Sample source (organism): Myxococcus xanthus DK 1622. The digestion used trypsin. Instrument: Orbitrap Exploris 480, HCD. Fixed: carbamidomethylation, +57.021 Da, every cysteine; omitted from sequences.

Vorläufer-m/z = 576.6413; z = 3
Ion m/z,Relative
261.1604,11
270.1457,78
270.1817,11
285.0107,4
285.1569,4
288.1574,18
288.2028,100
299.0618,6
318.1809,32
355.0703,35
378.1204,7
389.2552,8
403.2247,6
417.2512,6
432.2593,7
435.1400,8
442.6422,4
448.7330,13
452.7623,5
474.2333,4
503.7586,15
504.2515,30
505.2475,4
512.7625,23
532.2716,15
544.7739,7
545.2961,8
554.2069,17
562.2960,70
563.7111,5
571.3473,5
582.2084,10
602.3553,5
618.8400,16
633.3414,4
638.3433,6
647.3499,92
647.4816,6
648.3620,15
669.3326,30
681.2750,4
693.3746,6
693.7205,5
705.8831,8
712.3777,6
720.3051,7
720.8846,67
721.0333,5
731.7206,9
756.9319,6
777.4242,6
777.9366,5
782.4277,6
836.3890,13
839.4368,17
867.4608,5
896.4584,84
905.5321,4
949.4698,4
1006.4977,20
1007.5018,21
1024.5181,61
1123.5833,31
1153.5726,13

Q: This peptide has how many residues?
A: 16 amino acid residues.

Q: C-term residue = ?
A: Arginine, symbol R.

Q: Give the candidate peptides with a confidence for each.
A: SSLFGIVQGGLHEDLR
Certainty: high
Other contenders: n/a

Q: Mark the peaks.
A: 288.2028 -> y2; 532.2716 -> y4; 669.3326 -> y5; 839.4368 -> y7; 896.4584 -> y8; 448.7330 -> y8++; 1024.5181 -> y9; 512.7625 -> y9++; 1123.5833 -> y10; 562.2960 -> y10++; 618.8400 -> y11++; 647.3499 -> y12++; 720.8846 -> y13++; 777.4242 -> y14++; 288.1574 -> b3; 1006.4977 -> y9-H2O; 503.7586 -> y9-H2O++; 504.2515 -> y9-NH3++; 638.3433 -> y12-H2O++; 270.1457 -> b3-H2O; 474.2333 -> b5-H2O; 261.1604 -> int. LF; 270.1817 -> int. GIV; 285.1569 -> int. VQG; 318.1809 -> int. LFG; 417.2512 -> int. FGIV; 1007.5018 -> y9-H2O isotope

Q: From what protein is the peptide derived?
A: Queuine tRNA-ribosyltransferase (tgt, A0A7Y4IM07), residues 203 to 218.

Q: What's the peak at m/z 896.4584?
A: For m/z 896.4584, the assignment is y8: the last 8 residues (GGLHEDLR), charge 1+.

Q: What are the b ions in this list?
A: b3.

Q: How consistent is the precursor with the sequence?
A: Theoretical m/z 576.6407; mass error +1.1 ppm.